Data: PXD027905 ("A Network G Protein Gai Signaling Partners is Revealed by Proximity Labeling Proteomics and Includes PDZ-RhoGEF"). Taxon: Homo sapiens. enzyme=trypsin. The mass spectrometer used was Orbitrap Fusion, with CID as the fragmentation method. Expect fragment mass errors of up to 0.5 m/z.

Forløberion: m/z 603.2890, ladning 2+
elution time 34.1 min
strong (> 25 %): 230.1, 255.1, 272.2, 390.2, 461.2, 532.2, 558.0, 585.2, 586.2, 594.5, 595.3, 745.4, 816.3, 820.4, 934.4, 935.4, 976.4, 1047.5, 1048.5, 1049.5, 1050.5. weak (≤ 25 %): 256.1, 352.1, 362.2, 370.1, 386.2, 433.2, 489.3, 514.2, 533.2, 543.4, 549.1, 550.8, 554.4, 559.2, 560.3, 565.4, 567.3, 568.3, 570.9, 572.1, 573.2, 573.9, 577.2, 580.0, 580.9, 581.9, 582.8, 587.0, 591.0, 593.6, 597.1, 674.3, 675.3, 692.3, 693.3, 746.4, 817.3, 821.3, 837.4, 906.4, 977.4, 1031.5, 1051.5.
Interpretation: [+229.1629]-C[+57.0215]AAC[+57.0215]QNPR
How sure: 99%
PTMs: a TMT 6/10/11-plex tag on the N-terminus, carbamidomethylation on C1 and carbamidomethylation on C4
Molecular formula: C44[13C]4H81N16[15N]O15S2
Calculated mass: 1204.5644 Da
Precursor error: -0.8 ppm
Intensity explained: 46%
Cleavages seen: 7 of 7
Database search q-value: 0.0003
Order not shown by the fragments: none
Matched peaks:
mz,ion
255.1,y2-17
272.2,y2
362.2,a1
386.2,y3
390.2,b1
433.2,a2
461.2,b2
514.2,y4 or b3-18
532.2,b3
533.2,b3 13C
594.5,precursor-18^2+
674.3,y5
675.3,y5 13C
692.3,b4
693.3,b4 13C
745.4,y6
746.4,y6 13C
816.3,y7
817.3,y7 13C
820.4,b5
821.3,b5 13C
906.4,a6
934.4,b6
935.4,b6 13C
1031.5,b7